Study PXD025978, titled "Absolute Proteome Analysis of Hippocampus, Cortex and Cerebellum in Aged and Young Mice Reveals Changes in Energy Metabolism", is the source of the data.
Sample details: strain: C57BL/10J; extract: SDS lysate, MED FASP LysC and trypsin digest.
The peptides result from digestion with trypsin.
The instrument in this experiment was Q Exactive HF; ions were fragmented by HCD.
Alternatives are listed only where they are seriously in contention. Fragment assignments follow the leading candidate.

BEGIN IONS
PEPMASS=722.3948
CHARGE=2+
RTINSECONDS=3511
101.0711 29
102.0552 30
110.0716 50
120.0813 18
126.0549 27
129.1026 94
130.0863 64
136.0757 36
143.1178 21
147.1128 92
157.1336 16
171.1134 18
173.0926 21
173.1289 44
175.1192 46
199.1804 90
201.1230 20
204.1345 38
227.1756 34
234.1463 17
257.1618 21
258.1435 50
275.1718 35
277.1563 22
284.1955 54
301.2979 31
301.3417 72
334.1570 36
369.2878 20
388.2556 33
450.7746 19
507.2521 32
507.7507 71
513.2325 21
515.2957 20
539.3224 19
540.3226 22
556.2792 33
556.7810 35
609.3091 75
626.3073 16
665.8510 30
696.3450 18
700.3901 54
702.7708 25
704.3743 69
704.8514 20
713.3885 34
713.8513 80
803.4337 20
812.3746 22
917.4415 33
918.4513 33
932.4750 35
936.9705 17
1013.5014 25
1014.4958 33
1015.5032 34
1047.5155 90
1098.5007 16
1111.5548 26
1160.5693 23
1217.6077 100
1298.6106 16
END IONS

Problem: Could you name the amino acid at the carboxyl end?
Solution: K, that is, lysine.

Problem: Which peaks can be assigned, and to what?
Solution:
102.0552 → immonium E
129.1026 → y(1)-H2O
130.0863 → y(1)-NH3
147.1128 → y(1)
199.1804 → a(2)
227.1756 → b(2)
258.1435 → int(VSA)
284.1955 → b(3)
609.3091 → y(12)²⁺
665.8510 → y(13)²⁺
704.3743 → y(7)
713.3885 → precursor-H2O²⁺
803.4337 → y(8)
932.4750 → y(9)
1047.5155 → y(10)
1160.5693 → y(11)
1217.6077 → y(12)

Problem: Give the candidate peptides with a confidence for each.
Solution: LIGIDEVSAARGDK (0.99)

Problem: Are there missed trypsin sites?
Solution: n = 1; after R11.

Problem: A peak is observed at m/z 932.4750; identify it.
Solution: Assignment for m/z 932.4750: y(9), i.e. the last 9 residues (EVSAARGDK), charge 1+.

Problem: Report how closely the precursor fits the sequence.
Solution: Against the calculated m/z of 722.3937, the error is +1.5 ppm.